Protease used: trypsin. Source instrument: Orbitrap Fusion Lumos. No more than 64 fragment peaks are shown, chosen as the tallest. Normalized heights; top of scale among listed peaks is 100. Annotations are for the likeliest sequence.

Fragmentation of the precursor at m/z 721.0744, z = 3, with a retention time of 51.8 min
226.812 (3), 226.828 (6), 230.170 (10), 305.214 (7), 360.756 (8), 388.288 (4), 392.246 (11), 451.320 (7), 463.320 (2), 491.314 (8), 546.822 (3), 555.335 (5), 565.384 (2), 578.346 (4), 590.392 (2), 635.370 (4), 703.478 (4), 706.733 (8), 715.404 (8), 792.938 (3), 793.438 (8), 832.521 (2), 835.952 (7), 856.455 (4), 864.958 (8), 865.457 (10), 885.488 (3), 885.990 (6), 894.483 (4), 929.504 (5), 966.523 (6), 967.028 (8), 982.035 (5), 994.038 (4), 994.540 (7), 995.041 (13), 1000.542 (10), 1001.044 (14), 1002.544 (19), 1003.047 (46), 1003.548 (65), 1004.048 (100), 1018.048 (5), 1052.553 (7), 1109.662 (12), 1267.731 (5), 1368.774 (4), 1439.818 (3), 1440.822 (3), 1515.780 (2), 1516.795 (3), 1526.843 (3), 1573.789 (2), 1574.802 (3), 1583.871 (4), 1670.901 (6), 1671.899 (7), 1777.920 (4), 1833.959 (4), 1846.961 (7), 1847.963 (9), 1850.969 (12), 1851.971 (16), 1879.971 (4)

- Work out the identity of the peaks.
  1109.66: y6; 392.25: b1; 360.76: y3(2+); 491.31: b2; 715.40: p-NH3(3+); 793.44: b6; 451.32: y1; 305.21: whole tag; 835.95: y13(2+); 1052.55: b9; 1671.90: y13 M+1; 885.99: y14(2+) M+1; 1670.90: y13; 555.34: y6(2+); 1267.73: y8; 578.35: b3; 1368.77: y9; 894.48: b7; 703.48: y3-NH3; 1583.87: y12; 635.37: b4; 546.82: y6-NH3(2+); 885.49: y14(2+); 1440.82: y10 M+1; 1439.82: y10; 1526.84: y11; 832.52: y4-NH3; 463.32: a2; 590.39: y2-NH3

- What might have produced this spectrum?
  (tmtpro)-SVSGSATGTPYELRK(tmtpro)
Confidence: 99%